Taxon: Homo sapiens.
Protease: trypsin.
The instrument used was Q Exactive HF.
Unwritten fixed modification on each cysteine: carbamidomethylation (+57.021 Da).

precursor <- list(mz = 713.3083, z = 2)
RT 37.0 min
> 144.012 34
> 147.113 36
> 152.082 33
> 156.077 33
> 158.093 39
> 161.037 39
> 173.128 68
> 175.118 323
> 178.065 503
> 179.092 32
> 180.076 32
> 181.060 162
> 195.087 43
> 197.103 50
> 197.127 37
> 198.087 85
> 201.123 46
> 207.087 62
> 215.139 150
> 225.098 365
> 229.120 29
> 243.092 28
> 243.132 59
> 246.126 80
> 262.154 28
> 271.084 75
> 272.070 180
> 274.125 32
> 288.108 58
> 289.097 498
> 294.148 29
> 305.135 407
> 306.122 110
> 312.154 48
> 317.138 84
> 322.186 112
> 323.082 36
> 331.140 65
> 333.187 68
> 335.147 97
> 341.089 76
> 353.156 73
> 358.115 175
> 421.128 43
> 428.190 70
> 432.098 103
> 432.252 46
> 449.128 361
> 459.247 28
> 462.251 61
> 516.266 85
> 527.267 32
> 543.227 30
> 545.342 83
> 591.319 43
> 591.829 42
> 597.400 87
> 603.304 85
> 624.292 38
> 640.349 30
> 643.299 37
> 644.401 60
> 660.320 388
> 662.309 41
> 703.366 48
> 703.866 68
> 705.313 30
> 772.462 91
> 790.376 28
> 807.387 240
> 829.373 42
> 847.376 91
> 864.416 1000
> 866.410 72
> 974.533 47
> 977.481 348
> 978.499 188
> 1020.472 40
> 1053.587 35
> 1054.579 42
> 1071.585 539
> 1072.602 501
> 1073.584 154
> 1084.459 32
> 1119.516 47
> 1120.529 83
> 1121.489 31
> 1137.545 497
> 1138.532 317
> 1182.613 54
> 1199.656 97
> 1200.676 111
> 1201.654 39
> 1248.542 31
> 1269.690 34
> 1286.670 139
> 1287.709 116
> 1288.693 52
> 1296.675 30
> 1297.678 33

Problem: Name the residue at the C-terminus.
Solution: Arginine [R].

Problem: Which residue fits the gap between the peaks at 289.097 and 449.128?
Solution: The step is 160.031; cysteine (C) with carbamidomethylation has residue mass 160.031 and matches it.

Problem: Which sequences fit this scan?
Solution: CQCLGFGSGHFR (confidence 99%)

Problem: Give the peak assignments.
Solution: 175.118 -> y1; 322.186 -> y2; 459.247 -> y3; 516.266 -> y4; 603.304 -> y5; 660.320 -> y6; 807.387 -> y7; 864.416 -> y8; 977.481 -> y9; 1137.545 -> y10; 289.097 -> b2; 449.128 -> b3; 158.093 -> y1-NH3; 643.299 -> y6-NH3; 790.376 -> y7-NH3; 847.376 -> y8-NH3; 1119.516 -> y10-H2O; 1248.542 -> y11-NH3; 624.292 -> y11-H2O++; 271.084 -> b2-H2O; 272.070 -> b2-NH3; 432.098 -> b3-NH3; 421.128 -> a3

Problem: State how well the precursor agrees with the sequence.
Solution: Referenced to the computed m/z of 713.3112, the error is -4.0 ppm.

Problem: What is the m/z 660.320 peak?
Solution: The ion observed at m/z 660.320 is y6. It represents the last 6 residues (GSGHFR), charge 1+.

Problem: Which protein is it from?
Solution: Fibronectin (FN1, P02751), residues 2324 to 2335.

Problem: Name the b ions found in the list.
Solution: b2 and b3.